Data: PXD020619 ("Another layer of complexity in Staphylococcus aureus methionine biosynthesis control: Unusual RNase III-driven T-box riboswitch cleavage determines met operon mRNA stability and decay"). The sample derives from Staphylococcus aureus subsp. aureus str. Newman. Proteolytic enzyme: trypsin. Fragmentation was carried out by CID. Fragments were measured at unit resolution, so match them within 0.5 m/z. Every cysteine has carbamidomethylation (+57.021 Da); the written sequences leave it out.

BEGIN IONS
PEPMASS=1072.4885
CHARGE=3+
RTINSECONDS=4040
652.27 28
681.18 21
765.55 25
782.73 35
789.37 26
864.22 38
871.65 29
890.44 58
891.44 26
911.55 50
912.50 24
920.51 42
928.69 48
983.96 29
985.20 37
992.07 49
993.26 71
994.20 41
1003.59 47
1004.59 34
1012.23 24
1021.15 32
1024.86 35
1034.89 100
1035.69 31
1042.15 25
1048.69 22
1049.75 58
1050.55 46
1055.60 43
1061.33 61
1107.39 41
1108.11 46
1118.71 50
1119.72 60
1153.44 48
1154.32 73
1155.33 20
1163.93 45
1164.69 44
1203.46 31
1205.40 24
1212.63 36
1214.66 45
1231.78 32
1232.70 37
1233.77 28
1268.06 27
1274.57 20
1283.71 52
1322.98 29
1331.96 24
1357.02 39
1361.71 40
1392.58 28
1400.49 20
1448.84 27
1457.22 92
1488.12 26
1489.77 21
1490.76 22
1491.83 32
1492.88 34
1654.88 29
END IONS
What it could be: {"DKSSHQEVHENNSAYEEIDITHFAEASK": "90%"}
Modified residues: none
Chemical formula: C136H203N39O52
Calculated monoisotopic mass: 3214.4439 Da
Explained intensity: 40%
Bonds covered: 13 of 27
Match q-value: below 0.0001
Source protein: Uncharacterized protein (NWMN_0377, A0A0H3K6Y7)
Taxon: Staphylococcus aureus
Order not fixed by the main ion series: D1-V8, E10-S13, F23-A26, S27-K28
What each peak is:
y6 652.27
y12 2+ 681.18
b14 2+ 782.73
y7 789.37
b15 2+ 864.22
y8 890.44
y8 isotope 891.44
b8 911.55
b8 isotope 912.50
b16 2+ 928.69
b17-H2O 2+ 983.96
b17 2+ 993.26
y9 1003.59
y9 isotope 1004.59
b9 1048.69
b18 2+ 1049.75
b19 2+ 1107.39
y10 1118.71
y20 2+ 1153.44
b20 2+ 1163.93
b21-H2O 2+ 1205.40
y11 1231.78
b11-NH3 1274.57
y13 1489.77
y13 isotope 1490.76
b26 2+ 1491.83
b13 1492.88